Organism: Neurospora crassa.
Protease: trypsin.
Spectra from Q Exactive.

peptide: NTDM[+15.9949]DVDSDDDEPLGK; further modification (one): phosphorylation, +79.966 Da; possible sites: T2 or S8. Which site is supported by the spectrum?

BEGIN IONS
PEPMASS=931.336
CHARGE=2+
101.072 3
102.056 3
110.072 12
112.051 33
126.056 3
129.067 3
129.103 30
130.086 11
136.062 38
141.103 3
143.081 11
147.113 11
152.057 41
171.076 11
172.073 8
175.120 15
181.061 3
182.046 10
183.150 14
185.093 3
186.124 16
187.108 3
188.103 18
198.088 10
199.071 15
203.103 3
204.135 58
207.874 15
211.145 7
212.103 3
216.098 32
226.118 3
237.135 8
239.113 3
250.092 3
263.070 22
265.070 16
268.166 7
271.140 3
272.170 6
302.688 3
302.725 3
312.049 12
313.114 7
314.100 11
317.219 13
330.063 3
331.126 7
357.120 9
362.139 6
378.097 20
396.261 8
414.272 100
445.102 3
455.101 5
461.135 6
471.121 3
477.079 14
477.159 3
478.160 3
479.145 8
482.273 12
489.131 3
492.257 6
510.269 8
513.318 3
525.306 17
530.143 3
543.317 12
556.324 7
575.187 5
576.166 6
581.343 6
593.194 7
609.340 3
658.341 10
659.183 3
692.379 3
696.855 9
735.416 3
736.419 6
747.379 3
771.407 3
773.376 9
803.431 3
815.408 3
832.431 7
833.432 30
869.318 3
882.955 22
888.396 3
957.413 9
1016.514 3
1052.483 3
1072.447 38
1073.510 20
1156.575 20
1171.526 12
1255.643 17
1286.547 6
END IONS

The fragment evidence, b2 at 216.098, b3 at 331.126 and b5 at 593.194, agrees with S8 but not with T2. site: S8 | peptide: NTDM[+15.9949]DVDS[+79.9663]DDDEPLGK.

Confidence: firm, 99%
Fragment matches: 147.113 y1, 204.135 y2, 317.219 y3, 414.272 y4, 543.317 y5, 658.341 y6, 773.376 y7, 888.396 y8, 216.098 b2, 331.126 b3, 478.160 b4, 593.194 b5, 129.103 y1-H2O, 130.086 y1-NH3, 186.124 y2-H2O, 187.108 y2-NH3, 396.261 y4-H2O, 525.306 y5-H2O, 957.413 y9-H3PO4, 1072.447 y10-H3PO4, 1286.547 y12-H3PO4, 198.088 b2-H2O, 199.071 b2-NH3, 313.114 b3-H2O, 314.100 b3-NH3, 461.135 b4-NH3, 576.166 b5-NH3, 188.103 a2, 268.166 PLG internal, 362.139 M[+15.9949]DV internal, 378.097 DM[+15.9949]D internal, 479.145 TDM[+15.9949]D internal, 102.056 immonium E